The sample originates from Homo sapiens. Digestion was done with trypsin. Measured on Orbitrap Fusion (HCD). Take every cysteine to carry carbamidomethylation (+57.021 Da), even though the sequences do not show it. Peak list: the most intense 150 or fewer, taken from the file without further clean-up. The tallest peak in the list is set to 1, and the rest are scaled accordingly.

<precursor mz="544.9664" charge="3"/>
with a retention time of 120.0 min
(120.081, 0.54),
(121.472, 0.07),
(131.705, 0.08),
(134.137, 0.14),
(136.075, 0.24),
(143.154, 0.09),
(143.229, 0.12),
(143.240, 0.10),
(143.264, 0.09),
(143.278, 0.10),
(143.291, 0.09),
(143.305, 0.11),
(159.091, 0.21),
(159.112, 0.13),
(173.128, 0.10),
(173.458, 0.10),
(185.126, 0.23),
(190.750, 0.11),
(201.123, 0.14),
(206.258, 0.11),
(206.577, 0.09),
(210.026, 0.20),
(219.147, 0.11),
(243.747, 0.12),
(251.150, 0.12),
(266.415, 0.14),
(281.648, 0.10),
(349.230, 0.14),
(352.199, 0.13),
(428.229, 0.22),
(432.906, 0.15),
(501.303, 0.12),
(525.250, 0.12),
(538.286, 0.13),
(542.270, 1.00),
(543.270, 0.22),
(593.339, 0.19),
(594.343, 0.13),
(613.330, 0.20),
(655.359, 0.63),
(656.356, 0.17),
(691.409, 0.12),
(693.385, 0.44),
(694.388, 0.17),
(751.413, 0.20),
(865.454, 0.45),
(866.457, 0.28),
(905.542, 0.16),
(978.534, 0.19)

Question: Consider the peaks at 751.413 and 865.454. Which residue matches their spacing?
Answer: Delta = 114.041; match: asparagine (N) (residue mass 114.043).

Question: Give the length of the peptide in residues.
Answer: 14 residues long.

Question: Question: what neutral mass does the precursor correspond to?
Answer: 1631.877 Da, calculated as (m/z − 1.00728) × 3.

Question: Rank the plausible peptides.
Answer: TLHLQTGNLLNWGR(+10.01)
Match confidence: secure, 99%
Other candidates: none

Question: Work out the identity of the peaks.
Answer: 159.091 (immonium W), 185.126 (y1), 251.150 (internal LH), 352.199 (b3), 428.229 (y3), 525.250 (y4-NH3), 542.270 (y4), 543.270 (y4 M+1), 593.339 (b5), 594.343 (b5 M+1), 655.359 (y5), 656.356 (y5 M+1), 751.413 (b7), 865.454 (b8), 866.457 (b8 M+1), 978.534 (b9)

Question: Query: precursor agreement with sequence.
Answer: Computed m/z 544.9663, giving +0.1 ppm error.

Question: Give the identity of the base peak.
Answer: m/z 542.270 is identified as y4, representing the last 4 residues (NWGR), charge 1+.